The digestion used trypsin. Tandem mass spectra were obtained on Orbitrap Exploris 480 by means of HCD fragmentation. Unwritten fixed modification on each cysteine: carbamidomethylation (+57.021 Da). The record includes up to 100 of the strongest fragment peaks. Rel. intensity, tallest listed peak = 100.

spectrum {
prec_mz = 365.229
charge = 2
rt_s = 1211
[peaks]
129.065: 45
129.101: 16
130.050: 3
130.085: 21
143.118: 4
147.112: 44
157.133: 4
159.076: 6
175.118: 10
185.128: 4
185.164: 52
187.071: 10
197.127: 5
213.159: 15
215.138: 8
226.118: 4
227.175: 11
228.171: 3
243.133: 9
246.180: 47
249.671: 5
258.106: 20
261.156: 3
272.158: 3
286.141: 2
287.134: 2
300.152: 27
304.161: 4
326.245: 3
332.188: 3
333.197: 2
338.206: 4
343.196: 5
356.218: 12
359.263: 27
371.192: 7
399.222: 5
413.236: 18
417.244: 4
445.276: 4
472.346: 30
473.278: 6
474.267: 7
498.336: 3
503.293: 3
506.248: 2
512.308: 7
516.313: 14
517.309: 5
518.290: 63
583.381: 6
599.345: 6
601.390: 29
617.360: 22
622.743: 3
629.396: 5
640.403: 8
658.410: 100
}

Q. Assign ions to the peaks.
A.
  129.065 b2
  129.101 y1-H2O
  130.085 y1-NH3
  147.112 y1
  159.076 int GE-CO
  185.164 int LV-CO
  187.071 int GE
  213.159 int LV
  215.138 int EI-CO
  227.175 int IL
  228.171 y2-H2O
  243.133 int EI
  246.180 y2
  258.106 b3
  300.152 int GEI
  343.196 a4
  356.218 parent-H2O^2+
  359.263 y3
  371.192 b4
  413.236 int GEIL
  472.346 y4
  583.381 y5-H2O
  601.390 y5
  640.403 y6-H2O
  658.410 y6

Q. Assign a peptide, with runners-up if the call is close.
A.
#1 AGEILVK 99%

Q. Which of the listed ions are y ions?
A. y1, y2, y3, y4, y5 and y6.